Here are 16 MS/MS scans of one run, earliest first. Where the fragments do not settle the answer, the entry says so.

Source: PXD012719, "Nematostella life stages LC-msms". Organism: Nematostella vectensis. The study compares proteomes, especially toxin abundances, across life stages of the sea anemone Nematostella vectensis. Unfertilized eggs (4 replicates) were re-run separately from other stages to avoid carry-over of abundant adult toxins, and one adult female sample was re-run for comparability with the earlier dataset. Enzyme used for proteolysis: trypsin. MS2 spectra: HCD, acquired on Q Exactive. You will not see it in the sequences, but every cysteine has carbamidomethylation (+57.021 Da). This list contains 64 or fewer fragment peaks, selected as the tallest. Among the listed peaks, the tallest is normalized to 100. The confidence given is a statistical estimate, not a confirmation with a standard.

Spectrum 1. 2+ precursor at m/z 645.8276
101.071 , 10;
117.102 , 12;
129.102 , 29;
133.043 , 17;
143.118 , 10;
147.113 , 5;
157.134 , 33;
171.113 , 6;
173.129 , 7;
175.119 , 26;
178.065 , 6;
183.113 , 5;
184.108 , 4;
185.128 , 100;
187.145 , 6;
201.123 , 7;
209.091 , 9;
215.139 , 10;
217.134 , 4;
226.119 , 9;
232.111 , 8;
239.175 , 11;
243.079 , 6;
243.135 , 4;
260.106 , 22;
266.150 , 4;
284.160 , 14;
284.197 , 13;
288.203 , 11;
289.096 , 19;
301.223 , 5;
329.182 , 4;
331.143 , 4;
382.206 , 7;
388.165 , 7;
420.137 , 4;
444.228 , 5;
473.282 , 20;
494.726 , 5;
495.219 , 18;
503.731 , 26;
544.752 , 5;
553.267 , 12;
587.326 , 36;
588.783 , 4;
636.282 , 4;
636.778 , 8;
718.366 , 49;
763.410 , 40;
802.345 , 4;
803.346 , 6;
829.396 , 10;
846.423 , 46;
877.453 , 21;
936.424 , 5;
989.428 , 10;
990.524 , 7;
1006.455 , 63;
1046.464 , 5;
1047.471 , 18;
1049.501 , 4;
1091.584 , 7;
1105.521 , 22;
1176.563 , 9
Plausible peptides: {"IAVCQMNGQLR via the M+1 peak": "highly likely, 90%"}
Bonds covered: 9 of 10
Peaks accounted for: {"101.07": "immonium Q", "133.04": "immonium C(cam)", "143.12": "internal-AV-CO", "157.13": "a2", "171.11": "internal-AV", "175.12": "y1", "185.13": "b2", "232.11": "internal-VC-CO", "260.11": "internal-VC", "284.20": "b3", "288.20": "y2", "289.10": "internal-CQ", "331.14": "internal-AVC", "388.17": "internal-VCQ", "420.14": "internal-CQM", "444.23": "b4", "473.28": "y4", "495.22": "y8-NH3(2+)", "503.73": "y8(2+)", "544.75": "y9-NH3(2+)", "553.27": "y9(2+)", "587.33": "y5", "588.78": "y10(2+)", "718.37": "y6", "829.40": "y7-NH3", "846.42": "y7", "989.43": "y8-NH3", "1006.46": "y8", "1105.52": "y9", "1176.56": "y10"}

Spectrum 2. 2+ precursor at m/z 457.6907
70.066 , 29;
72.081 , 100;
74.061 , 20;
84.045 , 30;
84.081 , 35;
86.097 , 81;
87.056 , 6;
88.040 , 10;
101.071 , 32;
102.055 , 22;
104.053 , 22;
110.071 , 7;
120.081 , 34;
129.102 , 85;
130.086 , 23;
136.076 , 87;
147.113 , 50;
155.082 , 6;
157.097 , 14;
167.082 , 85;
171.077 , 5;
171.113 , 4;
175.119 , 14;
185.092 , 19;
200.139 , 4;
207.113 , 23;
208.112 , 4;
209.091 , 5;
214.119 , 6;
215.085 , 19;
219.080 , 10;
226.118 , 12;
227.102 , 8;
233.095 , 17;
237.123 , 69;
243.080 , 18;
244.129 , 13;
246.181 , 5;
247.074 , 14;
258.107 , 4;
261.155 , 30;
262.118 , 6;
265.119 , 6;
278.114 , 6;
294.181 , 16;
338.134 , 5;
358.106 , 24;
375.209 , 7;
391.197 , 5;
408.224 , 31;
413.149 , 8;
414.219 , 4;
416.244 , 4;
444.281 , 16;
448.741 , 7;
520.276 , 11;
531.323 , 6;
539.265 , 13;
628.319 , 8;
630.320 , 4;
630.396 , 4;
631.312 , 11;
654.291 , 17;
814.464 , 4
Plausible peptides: {"MEMDFNK": "more likely than not, 70%"}
Peaks accounted for: {"84.05": "immonium E-H2O", "84.08": "immonium K-NH3", "87.06": "immonium N", "88.04": "immonium D", "102.06": "immonium E", "104.05": "immonium M", "120.08": "immonium F", "129.10": "y1-H2O", "130.09": "y1-NH3", "147.11": "y1", "233.10": "a2", "243.08": "b2-H2O", "244.13": "y2-NH3", "261.16": "y2", "391.20": "y3-NH3", "408.22": "y3", "654.29": "y5"}

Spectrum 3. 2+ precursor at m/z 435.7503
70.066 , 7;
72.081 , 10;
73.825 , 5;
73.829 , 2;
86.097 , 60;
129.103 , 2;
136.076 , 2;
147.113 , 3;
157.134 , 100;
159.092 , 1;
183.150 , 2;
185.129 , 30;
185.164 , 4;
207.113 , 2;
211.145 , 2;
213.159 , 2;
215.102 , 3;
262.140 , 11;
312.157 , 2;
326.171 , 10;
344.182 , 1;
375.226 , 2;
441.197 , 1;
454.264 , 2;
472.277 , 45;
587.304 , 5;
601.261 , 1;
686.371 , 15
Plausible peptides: {"ALVPDEVK": "less likely, 35%", "ALVDPEVK": "less likely, 15%"}
Peaks accounted for (top candidate): {"70.07": "immonium P", "72.08": "immonium V", "86.10": "immonium L/I", "129.10": "y1-H2O", "147.11": "y1", "157.13": "a2", "185.13": "b2", "185.16": "internal-LV-CO", "213.16": "internal-LV", "312.16": "internal-VPD", "375.23": "y3", "441.20": "internal-VPDE", "587.30": "y5", "686.37": "y6"}

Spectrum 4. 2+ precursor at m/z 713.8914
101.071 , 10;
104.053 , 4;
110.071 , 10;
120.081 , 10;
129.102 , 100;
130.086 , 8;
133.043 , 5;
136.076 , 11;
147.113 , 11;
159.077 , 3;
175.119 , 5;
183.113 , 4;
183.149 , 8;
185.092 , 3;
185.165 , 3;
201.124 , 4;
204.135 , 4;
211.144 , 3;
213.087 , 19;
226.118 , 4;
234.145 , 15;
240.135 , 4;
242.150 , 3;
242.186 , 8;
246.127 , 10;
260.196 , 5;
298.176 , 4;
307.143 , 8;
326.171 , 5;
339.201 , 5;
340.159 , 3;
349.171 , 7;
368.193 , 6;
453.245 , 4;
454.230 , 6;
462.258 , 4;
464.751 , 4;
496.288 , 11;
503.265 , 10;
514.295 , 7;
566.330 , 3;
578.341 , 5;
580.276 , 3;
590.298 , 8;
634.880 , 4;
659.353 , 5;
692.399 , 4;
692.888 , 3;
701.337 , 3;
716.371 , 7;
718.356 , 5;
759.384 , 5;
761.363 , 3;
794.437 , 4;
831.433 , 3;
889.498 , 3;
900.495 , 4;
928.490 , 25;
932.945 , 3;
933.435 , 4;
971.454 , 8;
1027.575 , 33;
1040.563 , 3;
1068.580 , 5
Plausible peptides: no confident match

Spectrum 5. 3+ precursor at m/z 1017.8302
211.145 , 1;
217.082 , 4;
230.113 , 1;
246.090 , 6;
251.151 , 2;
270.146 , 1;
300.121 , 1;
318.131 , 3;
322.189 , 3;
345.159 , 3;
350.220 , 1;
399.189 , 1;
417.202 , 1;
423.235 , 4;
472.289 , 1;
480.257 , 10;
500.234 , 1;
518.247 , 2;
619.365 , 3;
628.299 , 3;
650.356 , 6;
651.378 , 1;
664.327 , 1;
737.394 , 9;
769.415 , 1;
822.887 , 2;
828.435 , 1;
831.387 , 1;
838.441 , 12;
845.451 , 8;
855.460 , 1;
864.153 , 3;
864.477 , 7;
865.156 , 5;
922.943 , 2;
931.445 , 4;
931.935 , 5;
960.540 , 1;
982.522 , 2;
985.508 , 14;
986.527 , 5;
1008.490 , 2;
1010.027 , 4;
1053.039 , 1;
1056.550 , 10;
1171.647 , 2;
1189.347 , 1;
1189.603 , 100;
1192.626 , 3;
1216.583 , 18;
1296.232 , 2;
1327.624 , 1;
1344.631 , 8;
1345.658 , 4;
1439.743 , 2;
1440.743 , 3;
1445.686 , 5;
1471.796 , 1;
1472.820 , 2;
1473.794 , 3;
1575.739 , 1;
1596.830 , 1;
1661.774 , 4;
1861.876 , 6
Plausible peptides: unassigned

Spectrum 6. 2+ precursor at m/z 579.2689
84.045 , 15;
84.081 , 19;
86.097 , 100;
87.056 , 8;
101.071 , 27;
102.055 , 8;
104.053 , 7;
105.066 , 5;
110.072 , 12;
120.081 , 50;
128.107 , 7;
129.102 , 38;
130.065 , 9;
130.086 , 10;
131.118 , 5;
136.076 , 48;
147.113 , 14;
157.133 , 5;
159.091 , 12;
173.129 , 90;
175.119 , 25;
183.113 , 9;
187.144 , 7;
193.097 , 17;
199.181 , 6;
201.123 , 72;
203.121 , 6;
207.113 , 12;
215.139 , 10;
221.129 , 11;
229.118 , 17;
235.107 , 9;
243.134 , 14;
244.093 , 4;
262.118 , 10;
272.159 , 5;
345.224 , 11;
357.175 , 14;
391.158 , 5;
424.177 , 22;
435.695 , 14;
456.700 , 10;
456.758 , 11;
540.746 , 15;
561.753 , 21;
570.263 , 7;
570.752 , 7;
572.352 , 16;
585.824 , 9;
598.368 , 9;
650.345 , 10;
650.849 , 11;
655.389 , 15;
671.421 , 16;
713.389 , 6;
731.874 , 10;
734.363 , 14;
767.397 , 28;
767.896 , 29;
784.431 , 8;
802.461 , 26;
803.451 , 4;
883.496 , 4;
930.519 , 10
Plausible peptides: unidentified
Some peaks fit a peptide that may have been co-isolated: DLQMVNIGLR (2+), giving y1 175.12, b2 229.12, y3 345.22, b3 357.18, y5 572.35, y6 671.42, y7 802.46, y8 930.52

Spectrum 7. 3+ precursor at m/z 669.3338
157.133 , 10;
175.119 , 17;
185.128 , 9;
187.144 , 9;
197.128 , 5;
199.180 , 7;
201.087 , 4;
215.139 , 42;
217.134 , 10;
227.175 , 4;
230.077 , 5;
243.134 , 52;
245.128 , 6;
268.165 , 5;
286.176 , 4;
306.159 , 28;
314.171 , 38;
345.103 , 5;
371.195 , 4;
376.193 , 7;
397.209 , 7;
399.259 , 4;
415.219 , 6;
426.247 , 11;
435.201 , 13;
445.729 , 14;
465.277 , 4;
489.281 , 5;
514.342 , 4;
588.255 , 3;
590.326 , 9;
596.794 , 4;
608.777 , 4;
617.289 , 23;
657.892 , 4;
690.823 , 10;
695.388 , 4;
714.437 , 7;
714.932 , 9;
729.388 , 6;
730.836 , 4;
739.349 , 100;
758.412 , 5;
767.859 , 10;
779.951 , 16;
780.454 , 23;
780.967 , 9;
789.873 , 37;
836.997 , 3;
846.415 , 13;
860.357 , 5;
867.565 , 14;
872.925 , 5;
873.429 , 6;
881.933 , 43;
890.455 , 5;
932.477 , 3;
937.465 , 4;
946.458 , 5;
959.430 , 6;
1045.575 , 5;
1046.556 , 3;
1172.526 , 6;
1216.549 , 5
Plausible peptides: no peptide assigned

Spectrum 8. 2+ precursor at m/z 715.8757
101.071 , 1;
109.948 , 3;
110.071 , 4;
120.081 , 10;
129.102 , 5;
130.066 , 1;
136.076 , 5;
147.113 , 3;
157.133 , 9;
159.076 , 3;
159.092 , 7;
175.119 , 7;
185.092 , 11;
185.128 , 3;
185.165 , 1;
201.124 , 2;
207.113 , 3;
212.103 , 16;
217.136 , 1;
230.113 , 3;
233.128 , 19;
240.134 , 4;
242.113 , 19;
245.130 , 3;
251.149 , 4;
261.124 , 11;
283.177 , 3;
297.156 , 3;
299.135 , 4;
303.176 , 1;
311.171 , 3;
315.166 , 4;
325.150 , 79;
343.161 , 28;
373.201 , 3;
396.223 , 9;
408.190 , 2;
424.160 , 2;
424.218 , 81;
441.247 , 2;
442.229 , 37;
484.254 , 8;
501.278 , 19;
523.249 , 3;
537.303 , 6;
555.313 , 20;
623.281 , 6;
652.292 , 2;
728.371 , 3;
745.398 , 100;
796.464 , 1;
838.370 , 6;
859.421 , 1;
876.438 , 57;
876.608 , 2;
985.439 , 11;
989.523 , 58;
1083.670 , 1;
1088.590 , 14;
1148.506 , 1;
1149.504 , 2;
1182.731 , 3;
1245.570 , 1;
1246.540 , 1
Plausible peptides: unassigned
Some peaks fit a peptide that may have been co-isolated: AIPYFWENFDK (2+), giving y1 147.11, b2 185.13, y4 523.25, y5 652.29, y6 838.37, y7 985.44, y8 1148.51

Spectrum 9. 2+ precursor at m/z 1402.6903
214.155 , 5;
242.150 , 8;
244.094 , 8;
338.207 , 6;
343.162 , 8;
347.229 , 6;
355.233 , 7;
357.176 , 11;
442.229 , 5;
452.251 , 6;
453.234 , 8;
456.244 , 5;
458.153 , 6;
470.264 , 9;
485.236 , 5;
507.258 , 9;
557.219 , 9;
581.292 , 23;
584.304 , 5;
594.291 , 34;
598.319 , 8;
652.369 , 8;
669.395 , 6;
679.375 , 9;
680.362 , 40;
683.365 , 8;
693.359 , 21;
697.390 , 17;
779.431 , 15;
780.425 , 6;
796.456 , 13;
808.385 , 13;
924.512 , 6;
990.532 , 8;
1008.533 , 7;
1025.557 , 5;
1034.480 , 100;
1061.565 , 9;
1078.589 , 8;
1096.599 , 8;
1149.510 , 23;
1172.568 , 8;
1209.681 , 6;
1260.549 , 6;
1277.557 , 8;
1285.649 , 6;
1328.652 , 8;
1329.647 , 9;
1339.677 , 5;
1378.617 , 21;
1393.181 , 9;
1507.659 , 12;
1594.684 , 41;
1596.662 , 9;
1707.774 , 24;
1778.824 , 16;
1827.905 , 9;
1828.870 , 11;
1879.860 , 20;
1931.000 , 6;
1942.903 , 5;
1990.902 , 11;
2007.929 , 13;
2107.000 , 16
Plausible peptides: unidentified

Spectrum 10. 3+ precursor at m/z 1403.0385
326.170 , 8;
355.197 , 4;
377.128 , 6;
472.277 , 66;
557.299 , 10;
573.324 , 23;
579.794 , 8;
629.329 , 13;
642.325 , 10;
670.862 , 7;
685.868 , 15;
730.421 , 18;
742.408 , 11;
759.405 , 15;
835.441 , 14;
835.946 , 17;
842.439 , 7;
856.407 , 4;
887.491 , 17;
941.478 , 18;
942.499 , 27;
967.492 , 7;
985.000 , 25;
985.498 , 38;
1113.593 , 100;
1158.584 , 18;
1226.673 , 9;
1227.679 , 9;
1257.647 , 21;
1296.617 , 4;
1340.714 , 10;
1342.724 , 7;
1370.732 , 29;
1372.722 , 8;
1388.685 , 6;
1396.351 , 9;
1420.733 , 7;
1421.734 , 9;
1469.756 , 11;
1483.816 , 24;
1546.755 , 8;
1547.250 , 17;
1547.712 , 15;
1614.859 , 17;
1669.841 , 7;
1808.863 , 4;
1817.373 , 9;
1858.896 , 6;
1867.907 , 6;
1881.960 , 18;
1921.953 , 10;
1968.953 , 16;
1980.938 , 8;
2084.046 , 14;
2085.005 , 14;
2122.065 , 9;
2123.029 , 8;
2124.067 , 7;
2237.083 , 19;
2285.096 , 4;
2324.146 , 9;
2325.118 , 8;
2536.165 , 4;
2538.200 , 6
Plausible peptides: no peptide assigned

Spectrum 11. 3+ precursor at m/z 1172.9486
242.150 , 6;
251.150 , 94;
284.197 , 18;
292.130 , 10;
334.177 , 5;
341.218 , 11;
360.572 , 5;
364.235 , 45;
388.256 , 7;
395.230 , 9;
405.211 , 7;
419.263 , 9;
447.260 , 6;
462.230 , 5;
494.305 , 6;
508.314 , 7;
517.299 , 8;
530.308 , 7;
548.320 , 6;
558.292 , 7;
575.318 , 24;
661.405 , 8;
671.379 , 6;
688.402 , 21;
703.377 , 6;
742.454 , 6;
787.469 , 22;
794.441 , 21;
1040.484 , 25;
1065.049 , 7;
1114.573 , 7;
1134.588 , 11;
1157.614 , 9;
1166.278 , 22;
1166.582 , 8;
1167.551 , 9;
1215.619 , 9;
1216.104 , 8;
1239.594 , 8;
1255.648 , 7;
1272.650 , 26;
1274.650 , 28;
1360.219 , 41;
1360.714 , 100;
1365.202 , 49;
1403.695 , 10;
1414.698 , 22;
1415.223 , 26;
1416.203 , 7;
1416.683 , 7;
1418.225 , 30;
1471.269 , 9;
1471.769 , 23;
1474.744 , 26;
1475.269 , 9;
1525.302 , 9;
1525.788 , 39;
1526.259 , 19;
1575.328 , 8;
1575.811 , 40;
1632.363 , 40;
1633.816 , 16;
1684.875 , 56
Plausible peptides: none found

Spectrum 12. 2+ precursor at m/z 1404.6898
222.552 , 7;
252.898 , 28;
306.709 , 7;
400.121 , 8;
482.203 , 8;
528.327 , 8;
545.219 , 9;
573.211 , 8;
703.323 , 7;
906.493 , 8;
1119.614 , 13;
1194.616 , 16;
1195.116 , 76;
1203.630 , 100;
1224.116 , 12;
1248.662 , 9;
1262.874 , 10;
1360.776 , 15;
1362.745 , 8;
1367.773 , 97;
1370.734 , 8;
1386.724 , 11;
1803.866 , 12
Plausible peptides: unassigned

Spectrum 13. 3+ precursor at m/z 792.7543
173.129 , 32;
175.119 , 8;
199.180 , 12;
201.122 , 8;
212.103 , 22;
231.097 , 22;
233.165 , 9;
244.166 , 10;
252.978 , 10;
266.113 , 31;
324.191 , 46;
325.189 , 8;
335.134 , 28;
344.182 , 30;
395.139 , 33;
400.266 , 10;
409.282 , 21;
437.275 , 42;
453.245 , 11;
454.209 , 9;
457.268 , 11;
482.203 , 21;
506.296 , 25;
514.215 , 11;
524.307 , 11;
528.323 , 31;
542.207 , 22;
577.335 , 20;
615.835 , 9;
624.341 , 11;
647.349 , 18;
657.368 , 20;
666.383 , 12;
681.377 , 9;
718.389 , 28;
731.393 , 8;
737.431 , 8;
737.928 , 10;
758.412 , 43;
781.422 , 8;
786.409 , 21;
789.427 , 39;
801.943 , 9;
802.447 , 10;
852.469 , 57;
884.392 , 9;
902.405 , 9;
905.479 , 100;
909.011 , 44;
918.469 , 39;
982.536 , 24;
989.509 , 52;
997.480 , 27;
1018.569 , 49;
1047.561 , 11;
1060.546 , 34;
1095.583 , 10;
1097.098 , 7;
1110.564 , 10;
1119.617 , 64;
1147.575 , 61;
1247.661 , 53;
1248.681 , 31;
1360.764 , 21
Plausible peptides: unassigned

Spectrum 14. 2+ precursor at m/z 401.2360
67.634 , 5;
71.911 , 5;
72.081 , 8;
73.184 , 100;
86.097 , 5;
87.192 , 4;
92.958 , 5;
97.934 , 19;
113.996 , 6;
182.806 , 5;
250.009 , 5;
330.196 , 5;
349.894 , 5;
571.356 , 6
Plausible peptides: {"MVAPKQK": "about even, 60%"}
Peaks accounted for: {"72.08": "immonium V", "571.36": "y5"}

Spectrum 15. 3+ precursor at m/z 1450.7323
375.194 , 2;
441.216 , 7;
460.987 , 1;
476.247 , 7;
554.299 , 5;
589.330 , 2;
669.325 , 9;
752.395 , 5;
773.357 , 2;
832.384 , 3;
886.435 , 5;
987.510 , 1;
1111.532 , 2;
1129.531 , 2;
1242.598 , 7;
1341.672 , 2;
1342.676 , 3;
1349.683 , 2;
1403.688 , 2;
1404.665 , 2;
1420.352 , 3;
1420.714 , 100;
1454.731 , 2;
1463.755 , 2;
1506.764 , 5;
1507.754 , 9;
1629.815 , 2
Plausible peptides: none found

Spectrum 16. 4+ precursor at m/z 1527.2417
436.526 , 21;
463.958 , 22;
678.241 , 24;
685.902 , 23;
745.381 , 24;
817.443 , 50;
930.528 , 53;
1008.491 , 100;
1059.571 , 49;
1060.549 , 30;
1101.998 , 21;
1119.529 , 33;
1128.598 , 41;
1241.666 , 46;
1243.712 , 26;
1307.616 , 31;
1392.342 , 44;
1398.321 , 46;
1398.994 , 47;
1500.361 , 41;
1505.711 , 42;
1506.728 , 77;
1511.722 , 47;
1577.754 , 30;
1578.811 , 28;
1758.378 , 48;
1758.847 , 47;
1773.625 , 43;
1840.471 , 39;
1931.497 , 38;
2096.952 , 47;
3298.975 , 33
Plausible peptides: no confident match